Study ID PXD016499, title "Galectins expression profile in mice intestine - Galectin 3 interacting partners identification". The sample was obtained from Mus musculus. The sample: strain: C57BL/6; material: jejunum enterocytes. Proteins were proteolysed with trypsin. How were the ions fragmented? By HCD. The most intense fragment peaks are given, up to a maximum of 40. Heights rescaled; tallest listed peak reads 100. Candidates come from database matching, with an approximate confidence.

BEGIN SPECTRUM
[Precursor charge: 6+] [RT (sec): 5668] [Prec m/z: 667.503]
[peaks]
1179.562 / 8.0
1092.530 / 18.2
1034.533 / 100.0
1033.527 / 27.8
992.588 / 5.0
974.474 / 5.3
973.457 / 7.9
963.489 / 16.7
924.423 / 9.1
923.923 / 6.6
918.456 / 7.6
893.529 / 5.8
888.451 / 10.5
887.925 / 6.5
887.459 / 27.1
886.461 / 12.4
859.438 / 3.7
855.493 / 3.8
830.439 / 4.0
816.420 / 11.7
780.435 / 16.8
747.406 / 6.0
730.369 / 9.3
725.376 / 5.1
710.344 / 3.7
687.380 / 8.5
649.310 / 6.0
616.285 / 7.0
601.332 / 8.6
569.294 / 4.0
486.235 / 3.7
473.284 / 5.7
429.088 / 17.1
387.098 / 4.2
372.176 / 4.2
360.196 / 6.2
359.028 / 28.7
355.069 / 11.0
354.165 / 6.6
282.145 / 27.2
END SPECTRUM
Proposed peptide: SVHDNHFC(+57.02)AVNPHFIAVVTEC(+57.02)AGGGAFLVIPLHQTGK, probability 60%
Fragment matches: 780.44: y7; 893.53: y8 +I; 992.59: y9 +V; 923.92: b16(2+); 616.29: b16(3+); 973.46: b17(2+) +V; 649.31: b17(3+); 924.42: b16(2+) M+1